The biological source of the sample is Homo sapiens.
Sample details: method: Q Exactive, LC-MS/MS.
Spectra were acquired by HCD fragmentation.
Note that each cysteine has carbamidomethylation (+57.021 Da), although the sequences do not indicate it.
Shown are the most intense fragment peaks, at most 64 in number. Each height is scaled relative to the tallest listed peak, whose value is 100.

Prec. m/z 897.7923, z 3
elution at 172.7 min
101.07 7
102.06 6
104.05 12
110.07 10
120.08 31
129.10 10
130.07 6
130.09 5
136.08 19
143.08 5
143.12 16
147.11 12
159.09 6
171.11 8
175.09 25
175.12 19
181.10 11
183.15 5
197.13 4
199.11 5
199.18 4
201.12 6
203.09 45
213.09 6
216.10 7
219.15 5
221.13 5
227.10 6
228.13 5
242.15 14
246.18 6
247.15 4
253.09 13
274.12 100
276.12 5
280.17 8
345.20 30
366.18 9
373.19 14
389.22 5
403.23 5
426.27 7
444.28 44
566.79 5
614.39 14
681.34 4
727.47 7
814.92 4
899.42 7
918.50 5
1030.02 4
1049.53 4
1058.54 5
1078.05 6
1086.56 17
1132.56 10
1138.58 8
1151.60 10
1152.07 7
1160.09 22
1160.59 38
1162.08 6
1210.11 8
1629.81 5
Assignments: y(1)+ (147.11) | y(2)+ (246.18) | y(4)+ (444.28) | y(6)+ (614.39) | y(7)+ (727.47) | y(15)++ (814.92) | y(21)++ (1086.56) | y(22)++ (1160.09) | b(2)+ (203.09) | b(3)+ (274.12) | b(4)+ (373.19) | y(1)-H2O+ (129.10) | y(1)-NH3+ (130.09) | y(4)-H2O+ (426.27) | y(20)-NH3++ (1049.53) | y(21)-NH3++ (1078.05) | a(2)+ (175.09) | a(4)+ (345.20) | int AA (143.08) | int AV-CO (143.12) | int AV (171.11) | int PT-H2O (181.10) | int PT (199.11) | int SL (201.12) | int QS (216.10) | int VF-CO (219.15) | int AAV (242.15) | int VF (247.15) | int AAVF (389.22) | imm(Q) (101.07) | imm(E) (102.06) | imm(M) (104.05) | imm(H) (110.07) | imm(F) (120.08) | y(22)++ M+1 (1160.59)
Call: MAAVFGGTQSLHTNSFDEALGLPTVK (0.90)
Calculated mass: 2690.3374 Da
Explained intensity: 73%
Backbone bonds with an ion: 10 of 25
Measured neutral mass: 2690.355 Da
Order not fixed by the main ion series: M1-A2, G6-L11, H12-A19, G21-L22, P23-T24